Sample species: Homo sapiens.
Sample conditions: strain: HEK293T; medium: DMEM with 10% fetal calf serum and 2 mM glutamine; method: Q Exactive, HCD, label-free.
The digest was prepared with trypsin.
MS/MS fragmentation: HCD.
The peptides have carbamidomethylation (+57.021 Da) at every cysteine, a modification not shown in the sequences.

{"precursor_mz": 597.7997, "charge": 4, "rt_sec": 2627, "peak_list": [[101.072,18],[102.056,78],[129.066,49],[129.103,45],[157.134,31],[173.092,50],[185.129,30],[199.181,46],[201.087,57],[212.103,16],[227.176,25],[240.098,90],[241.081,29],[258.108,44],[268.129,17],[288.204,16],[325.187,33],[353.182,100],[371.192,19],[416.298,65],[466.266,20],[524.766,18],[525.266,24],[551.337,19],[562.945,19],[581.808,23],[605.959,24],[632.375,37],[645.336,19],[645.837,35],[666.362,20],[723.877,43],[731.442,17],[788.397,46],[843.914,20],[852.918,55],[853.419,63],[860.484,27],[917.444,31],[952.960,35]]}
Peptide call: EQLLAEEEDDDLKEVTDLRK
Confidence: confident, 99%
Modified residues: none
Matched intensity: 80%
Backbone bonds with an ion: 13 of 19
Order not fixed by the main ion series: E1-Q2, L12-K13, T16-D17, L18-K20
Peak annotations: 353.182 [b3-H2O], 240.098 [b2-H2O], 102.056 [a1], 416.298 [y3], 853.419 [y14(2+) iso1], 201.087 [int(AE)], 852.918 [y14(2+)], 173.092 [int(AE-CO)], 199.181 [int(LL-CO)], 788.397 [y13(2+)], 129.103 [y1-H2O], 258.108 [b2], 723.877 [y12(2+)], 632.375 [y5], 952.960 [y16(2+)], 917.444 [y15(2+)], 157.134 [int(LA-CO)], 185.129 [int(LA)], 241.081 [b2-NH3], 860.484 [y7], 227.176 [int(LL)], 666.362 [y11(2+)], 466.266 [b4-H2O], 843.914 [y14-H2O(2+)], 371.192 [b3], 551.337 [y9(2+)], 101.072 [imm. Q], 731.442 [y6]